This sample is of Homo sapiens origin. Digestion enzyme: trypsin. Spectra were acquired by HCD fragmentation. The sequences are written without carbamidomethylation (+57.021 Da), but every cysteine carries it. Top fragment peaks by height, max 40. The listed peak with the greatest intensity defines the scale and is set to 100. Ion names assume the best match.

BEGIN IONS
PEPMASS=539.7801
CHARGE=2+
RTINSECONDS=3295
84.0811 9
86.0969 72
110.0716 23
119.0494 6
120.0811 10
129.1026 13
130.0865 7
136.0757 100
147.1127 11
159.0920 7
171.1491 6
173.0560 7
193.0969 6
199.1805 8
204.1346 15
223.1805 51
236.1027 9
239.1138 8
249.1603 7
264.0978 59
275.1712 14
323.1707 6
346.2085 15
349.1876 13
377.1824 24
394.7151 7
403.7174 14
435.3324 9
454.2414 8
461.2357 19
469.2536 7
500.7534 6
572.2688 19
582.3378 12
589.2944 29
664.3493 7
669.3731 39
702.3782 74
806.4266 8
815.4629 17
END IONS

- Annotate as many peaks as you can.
  147.1127 y1 +K, 204.1346 y2 +G, 275.1712 y3 +A, 346.2085 y4 +A, 461.2357 y5 +D, 589.2944 y6 +Q, 702.3782 y7 +L, 815.4629 y8 +I, 264.0978 b2 +(carb)-GY, 377.1824 b3 +I, 129.1026 y1-H2O, 130.0865 y1-NH3, 572.2688 y6-NH3, 236.1027 a2, 349.1876 a3, 84.0811 Imm-K-NH3, 86.0969 Imm-L/I, 136.0757 Imm-Y

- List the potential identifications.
  - (carb)-GYILQDAAGK (prob. 99%)